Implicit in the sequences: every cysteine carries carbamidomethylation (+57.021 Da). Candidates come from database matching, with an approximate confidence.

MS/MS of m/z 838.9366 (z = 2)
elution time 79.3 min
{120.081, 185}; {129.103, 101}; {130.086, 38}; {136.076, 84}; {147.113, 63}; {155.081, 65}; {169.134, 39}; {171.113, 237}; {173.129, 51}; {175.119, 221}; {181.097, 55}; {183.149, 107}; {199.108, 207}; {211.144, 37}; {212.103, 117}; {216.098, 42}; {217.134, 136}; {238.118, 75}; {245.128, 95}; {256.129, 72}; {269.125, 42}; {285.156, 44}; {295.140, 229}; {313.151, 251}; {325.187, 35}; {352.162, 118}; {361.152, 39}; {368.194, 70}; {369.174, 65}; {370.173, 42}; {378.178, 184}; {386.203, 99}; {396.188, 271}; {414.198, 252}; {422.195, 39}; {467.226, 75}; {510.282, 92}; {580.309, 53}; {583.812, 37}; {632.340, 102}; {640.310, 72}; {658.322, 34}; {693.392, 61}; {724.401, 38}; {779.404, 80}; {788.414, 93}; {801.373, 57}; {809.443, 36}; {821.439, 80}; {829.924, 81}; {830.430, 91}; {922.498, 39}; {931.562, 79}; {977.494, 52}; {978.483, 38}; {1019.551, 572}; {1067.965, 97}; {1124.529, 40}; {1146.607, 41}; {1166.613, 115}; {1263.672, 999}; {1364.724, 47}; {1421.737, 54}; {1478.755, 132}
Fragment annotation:
175.119 y1
467.226 y3
580.309 y4
693.392 y5
922.498 y7
1019.551 y8
510.282 y8++
1166.613 y9
583.812 y9++
1263.672 y10
632.340 y10++
1364.724 y11
1421.737 y12
1478.755 y13
788.414 y14++
199.108 b2
256.129 b3
313.151 b4
414.198 b5
658.322 b7
779.404 y14-H2O++
181.097 b2-H2O
238.118 b3-H2O
295.140 b4-H2O
396.188 b5-H2O
640.310 b7-H2O
171.113 a2
285.156 a4
386.203 a5
829.924 parent-H2O++
830.430 parent-NH3++
155.081 PG internal
212.103 PGG internal
216.098 GGT internal
217.134 PF-CO internal
245.128 PF internal
120.081 F immonium
136.076 Y immonium
Proposed peptide: TPGGTPFPTQLLYER
P(correct): 0.99
Calculated mass: 1675.8570 Da
Mass error: +1.0 ppm
Intensity explained: 77%
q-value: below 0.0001
Protein: O-methyltransferase family protein (MXAN_2296, Q1DA06)
Species: Myxococcus xanthus
Measured neutral mass: 1675.859 Da

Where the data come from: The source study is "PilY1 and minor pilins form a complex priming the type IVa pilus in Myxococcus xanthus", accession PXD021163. Sample species: Myxococcus xanthus DK 1622. Experimental condition: strain: DK1622 derivative. The digesting enzyme was trypsin. The spectra were recorded on Q Exactive.